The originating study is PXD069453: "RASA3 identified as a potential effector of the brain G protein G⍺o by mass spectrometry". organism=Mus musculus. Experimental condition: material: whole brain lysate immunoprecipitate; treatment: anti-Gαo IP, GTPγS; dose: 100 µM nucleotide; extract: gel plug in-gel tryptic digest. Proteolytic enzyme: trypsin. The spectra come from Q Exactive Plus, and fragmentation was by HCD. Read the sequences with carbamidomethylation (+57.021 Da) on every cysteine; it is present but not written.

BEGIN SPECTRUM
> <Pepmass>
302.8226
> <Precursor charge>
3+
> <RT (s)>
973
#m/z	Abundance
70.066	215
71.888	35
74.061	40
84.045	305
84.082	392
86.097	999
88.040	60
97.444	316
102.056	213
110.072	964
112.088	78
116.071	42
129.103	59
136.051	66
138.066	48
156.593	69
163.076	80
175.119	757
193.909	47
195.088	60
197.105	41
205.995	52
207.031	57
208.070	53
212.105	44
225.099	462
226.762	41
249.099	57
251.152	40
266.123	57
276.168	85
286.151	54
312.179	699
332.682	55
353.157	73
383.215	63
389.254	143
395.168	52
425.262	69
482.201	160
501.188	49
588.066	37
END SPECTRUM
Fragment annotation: 86.097 imm. L/I, 110.072 imm. H, 175.119 y1, 312.179 y2, 225.099 b2, 84.045 imm. E-H2O, 102.056 imm. E, 482.201 b4, 112.088 imm. R-NH3, 353.157 b3, 425.262 y3, 156.593 y2(2+), 266.123 int HQ, 332.682 y5-H2O(2+), 395.168 int HQE, 197.105 a2, 251.152 int LH
Peptide call: SHQELHR
Confidence in the match: almost certain, 98%
Alternative assignments: none in contention
Elemental formula: C37H59N15O12 | Theoretical neutral mass: 905.4468 Da | Intensity explained: 70% | Bond coverage: 5 of 6 | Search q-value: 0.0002 | Taxon: Mus musculus | Precursor neutral mass: 905.446 Da